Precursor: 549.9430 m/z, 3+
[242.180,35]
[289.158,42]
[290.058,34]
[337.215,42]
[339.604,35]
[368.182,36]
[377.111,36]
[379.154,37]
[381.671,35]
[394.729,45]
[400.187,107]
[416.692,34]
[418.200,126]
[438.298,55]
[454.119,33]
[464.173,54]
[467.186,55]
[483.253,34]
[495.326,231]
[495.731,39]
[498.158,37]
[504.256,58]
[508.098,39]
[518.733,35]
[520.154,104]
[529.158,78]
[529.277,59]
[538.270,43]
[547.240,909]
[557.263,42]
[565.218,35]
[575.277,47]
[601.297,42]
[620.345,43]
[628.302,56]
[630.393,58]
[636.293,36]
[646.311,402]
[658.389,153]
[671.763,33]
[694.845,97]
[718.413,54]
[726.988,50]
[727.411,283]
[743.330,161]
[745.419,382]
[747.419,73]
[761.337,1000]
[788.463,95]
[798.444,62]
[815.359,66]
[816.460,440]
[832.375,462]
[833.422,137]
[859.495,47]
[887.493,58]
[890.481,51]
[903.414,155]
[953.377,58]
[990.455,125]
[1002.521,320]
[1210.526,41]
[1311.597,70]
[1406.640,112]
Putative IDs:
1) KIPVGYSAADVEENR (firm, 99%)
Mods: none | Molecular formula: C71H114N20O25 | Explained intensity: 77% | Cleavages seen: 11 of 14 | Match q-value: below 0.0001 | Measured neutral mass: 1646.807 Da | Order not fixed by the main ion series: K1-I2, P3-V4, N14-R15
Peaks accounted for: 289.158 -> y2, 418.200 -> y3, 547.240 -> y4, 646.311 -> y5, 761.337 -> y6, 832.375 -> y7, 416.692 -> y7^2+, 903.414 -> y8, 990.455 -> y9, 495.731 -> y9^2+, 1210.526 -> y11, 1406.640 -> y13, 438.298 -> b4, 495.326 -> b5, 658.389 -> b6, 745.419 -> b7, 816.460 -> b8, 887.493 -> b9, 1002.521 -> b10, 400.187 -> y3-H2O, 628.302 -> y5-H2O, 743.330 -> y6-H2O, 815.359 -> y7-NH3, 727.411 -> b7-H2O, 798.444 -> b8-H2O, 630.393 -> a6, 788.463 -> a8, 859.495 -> a9, 575.277 -> internal-PVGYSA

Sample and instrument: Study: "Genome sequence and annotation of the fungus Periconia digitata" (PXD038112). The sample was taken from Periconia digitata. Sample conditions: strain: Y3 (CNCM I-4278); material: mycelium. Protease for the digest: trypsin. The instrument used was timsTOF Pro.